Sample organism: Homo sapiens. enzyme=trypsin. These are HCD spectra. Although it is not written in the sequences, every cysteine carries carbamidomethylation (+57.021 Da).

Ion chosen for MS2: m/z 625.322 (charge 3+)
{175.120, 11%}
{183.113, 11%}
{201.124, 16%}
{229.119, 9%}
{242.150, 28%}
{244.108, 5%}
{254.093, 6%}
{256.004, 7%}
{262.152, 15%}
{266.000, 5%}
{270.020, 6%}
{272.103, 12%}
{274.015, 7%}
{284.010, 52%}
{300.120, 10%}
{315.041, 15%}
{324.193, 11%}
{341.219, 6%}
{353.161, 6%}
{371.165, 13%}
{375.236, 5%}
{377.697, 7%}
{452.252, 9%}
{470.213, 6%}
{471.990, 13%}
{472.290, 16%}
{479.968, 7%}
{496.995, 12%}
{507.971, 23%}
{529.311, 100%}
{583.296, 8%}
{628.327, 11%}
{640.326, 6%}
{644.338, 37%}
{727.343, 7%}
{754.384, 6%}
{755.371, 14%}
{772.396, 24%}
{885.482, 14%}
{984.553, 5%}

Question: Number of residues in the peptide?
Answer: Number of residues: 16.

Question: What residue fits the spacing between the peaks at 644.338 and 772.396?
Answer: The residue mass of glutamine (Q) is 128.059, which matches the gap of 128.058.

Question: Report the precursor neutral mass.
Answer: Applying (m/z − 1.00728) × 3 yields 1872.944 Da.

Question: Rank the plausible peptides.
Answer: EVLQM(ox)WSVLQDGPISR
Match confidence: high

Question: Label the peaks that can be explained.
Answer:
m/z 175.12: y1+
m/z 201.12: a2+
m/z 229.12: b2+
m/z 242.15: int(LQ)
m/z 262.15: y2+
m/z 324.19: b3-H2O+
m/z 341.22: int(VLQ)
m/z 375.24: y3+
m/z 377.70: y7-H2O++
m/z 452.25: b4-H2O+
m/z 472.29: y4+
m/z 529.31: y5+
m/z 644.34: y6+
m/z 754.38: y7-H2O+
m/z 755.37: y7-NH3+
m/z 772.40: y7+
m/z 885.48: y8+
m/z 984.55: y9+

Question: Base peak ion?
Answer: The ion at m/z 529.311 is y5+, corresponding to the last 5 residues (GPISR), charge 1+.

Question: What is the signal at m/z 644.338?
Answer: The peak at m/z 644.338 is the ion y6+, which here means the last 6 residues (DGPISR), charge 1+.